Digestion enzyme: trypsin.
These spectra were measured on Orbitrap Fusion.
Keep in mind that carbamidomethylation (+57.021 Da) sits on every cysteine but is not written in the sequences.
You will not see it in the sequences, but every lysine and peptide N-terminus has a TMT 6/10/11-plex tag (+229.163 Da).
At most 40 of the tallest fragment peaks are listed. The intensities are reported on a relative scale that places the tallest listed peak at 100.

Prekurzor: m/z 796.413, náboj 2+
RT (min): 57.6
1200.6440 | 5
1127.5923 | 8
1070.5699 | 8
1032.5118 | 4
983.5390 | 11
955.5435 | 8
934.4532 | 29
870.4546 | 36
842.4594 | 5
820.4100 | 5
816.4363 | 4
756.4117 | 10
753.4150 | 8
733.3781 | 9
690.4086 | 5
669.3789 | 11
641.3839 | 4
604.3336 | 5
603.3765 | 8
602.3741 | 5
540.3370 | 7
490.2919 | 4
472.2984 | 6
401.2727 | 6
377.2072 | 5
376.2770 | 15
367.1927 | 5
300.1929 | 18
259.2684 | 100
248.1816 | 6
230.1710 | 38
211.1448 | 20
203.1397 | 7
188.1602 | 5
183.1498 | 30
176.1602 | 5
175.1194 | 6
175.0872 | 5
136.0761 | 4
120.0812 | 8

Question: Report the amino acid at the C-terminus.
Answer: A (alanine).

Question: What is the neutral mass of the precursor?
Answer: 1590.811 Da, where the mass equals 2 times (m/z − 1.00728).

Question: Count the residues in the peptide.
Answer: Its length is 13 residues.

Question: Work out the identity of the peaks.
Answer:
y2+ 203.1397
y3+ 300.1929
b1+ 377.2072
b2+ 490.2919
b3+ 604.3336
b4+ 733.3781
b5+ 820.4100
b6+ 934.4532
b3-CH4SO+ 540.3370
b4-CH4SO+ 669.3789
b5-CH4SO+ 756.4117
b6-CH4SO+ 870.4546
b7-CH4SO+ 983.5390
b8-CH4SO+ 1070.5699
b9-CH4SO+ 1127.5923
whole tag 230.1710

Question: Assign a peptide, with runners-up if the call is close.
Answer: M(+15.99)LNESNISGTPLA
Assignment confidence: secure, 99%

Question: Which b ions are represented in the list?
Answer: b1, b2, b3, b4, b5 and b6.

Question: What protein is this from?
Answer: Uncharacterized protein YfkD (yfkD, O34579), residues 80 to 92.

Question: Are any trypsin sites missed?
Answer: None were missed.

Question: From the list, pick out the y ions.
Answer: y2 and y3.